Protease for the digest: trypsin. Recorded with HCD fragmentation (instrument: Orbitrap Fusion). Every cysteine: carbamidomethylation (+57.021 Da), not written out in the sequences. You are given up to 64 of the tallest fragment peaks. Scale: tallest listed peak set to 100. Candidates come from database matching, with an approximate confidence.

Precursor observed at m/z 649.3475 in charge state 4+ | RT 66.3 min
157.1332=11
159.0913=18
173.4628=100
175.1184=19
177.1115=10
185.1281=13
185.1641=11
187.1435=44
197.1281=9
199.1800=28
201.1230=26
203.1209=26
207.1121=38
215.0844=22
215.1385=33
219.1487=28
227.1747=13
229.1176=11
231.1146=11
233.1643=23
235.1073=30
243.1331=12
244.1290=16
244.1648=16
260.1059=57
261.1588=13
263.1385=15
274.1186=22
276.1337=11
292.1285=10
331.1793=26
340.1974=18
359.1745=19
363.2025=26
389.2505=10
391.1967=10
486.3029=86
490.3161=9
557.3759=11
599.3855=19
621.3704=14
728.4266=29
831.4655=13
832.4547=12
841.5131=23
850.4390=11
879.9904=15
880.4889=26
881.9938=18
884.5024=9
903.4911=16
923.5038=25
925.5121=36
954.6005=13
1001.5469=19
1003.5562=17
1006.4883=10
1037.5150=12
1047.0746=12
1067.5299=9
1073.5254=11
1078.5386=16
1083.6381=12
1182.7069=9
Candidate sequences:
* AGMVFSGVSPDNHLVEIIEIPNKK [confident, 98%]
Elemental formula: C116H188N30O35S; Calculated mass: 2593.3574 Da; Precursor mass error: +1.3 ppm; Matched intensity: 36%; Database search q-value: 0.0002; Observed mass: 2593.361 Da; Order not shown by the fragments: A1-M3, F5-S6, G7-V8, D11-L14, N22-K24
Peak labels: {"244.13": "internal-SGV", "260.11": "b3", "274.12": "internal-FSG-H2O", "292.13": "internal-FSG", "331.18": "a4", "340.20": "internal-PNK", "359.17": "b4", "389.25": "y3", "391.20": "internal-VFSG", "486.30": "y4", "599.39": "y5", "728.43": "y6", "831.47": "y14^2", "841.51": "y7", "879.99": "y15^2", "880.49": "y15^2 iso1", "923.50": "y16^2", "954.60": "y8", "1001.55": "y18^2", "1083.64": "y9", "1182.71": "y10"}